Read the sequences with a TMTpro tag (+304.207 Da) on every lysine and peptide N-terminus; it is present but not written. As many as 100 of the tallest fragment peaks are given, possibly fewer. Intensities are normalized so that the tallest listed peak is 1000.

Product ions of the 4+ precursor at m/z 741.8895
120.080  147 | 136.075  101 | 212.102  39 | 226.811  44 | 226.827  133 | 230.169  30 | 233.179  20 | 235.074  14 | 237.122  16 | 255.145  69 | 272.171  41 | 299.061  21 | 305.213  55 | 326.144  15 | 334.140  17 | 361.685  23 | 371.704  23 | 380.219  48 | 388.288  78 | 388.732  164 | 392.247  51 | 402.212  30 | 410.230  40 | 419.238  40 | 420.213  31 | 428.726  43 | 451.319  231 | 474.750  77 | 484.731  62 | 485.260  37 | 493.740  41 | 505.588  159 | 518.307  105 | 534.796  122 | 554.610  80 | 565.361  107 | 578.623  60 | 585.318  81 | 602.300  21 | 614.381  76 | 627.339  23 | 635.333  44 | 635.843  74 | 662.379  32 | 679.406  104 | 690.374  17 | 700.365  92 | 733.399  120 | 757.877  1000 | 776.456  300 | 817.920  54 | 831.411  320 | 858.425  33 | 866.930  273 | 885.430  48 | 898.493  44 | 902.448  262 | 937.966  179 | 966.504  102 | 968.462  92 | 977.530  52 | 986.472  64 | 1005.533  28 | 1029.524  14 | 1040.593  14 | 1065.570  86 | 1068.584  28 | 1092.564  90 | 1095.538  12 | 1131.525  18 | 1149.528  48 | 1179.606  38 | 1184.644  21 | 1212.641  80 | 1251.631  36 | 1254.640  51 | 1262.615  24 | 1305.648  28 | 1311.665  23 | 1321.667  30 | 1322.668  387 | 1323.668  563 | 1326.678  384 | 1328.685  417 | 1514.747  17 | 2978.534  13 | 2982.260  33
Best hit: RHDGQAVTTEDFAAAISNPNNK
Match probability: 99%
Mods: only the fixed ones | Theoretical neutral mass: 2963.5346 Da | Intensity explained: 49% | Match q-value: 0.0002 | Protein: Aminopeptidase N (pepN, Q6MK88) | Residues: 408-429 | Species: Bdellovibrio bacteriovorus | Observed mass: 2963.529 Da | Order not shown by the fragments: R1-A6, S17-N18
Identified fragments: 120.080 immonium F, 212.102 internal-NP, 305.213 tag ion, 326.144 internal-NPN, 334.140 internal-DFA, 380.219 y4-NH3++, 388.732 y4++, 451.319 y1, 485.260 b6++, 505.588 b11+++, 534.796 b7++, 554.610 b12+++, 565.361 y2, 585.318 b8++, 635.843 b9++, 662.379 y3-NH3, 679.406 y3, 700.365 b10++, 757.877 b11++, 776.456 y4, 831.411 b12++, 858.425 b13-NH3++, 866.930 b13++, 902.448 b14++, 937.966 b15++, 977.530 y6, 1040.593 a7, 1068.584 b7, 1514.747 b11
Further peaks fit a co-eluting peptide: SSASVTEVFPR [z=2] - 272.171 y2, 419.238 y3, 518.307 y4, 966.504 b7, 1005.533 y9, 1065.570 b8, 1092.564 y10, 1212.641 b9

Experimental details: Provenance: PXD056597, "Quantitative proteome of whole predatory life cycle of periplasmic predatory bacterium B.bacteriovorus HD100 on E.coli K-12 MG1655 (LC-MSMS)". The sample comes from Bdellovibrio bacteriovorus HD100. The sample: strain: HD100 and K-12 MG1655; material: cell pellet; genotype: wild type; medium: Ca/HEPES buffer. The proteins had been digested by trypsin. Recorded on Orbitrap Fusion Lumos.